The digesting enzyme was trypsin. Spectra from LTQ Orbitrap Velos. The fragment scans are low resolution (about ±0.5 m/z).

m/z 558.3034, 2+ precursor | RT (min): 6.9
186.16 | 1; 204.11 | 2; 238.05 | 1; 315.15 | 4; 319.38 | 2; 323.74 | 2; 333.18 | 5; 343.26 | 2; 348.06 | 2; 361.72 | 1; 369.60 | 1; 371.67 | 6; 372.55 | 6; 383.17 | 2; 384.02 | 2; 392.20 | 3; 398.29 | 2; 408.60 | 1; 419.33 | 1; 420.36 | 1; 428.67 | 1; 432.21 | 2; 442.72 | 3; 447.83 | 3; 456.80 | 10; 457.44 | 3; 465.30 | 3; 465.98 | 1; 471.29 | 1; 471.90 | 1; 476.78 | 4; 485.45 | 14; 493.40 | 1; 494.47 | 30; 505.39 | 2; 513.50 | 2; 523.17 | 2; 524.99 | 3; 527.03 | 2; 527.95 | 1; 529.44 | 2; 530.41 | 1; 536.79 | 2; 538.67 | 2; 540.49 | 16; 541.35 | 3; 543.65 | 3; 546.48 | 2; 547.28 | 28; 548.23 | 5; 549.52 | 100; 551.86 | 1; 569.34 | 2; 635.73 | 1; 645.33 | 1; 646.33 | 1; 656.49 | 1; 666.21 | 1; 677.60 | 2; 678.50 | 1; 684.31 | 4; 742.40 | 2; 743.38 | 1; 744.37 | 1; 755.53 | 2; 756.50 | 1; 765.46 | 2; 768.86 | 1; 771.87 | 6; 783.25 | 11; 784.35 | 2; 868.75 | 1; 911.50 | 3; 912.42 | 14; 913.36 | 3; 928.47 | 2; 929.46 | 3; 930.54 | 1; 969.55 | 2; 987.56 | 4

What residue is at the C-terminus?
Lysine, K.

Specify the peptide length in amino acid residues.
The peptide has 9 residues.

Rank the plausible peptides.
RFKDHVEGK
Match probability: 99%
Also possible: -

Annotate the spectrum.
333.18: y(3)
569.34: y(5)
547.28: b(4)
783.25: b(6)
912.42: b(7)
456.80: b(7) 2+
485.45: b(8) 2+
315.15: y(3)-H2O
765.46: b(6)-H2O
549.52: parent-H2O 2+
548.23: b(4) M+1
784.35: b(6) M+1
913.36: b(7) M+1

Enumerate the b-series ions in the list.
b4, b6, b7 and b8.

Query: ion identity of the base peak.
Ion: parent-H2O 2+. m/z: 549.52. Corresponds to the whole peptide after loss of water.

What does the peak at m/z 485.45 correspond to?
The signal at m/z 485.45 corresponds to b(8) 2+, namely the first 8 residues (RFKDHVEG), charge 2+.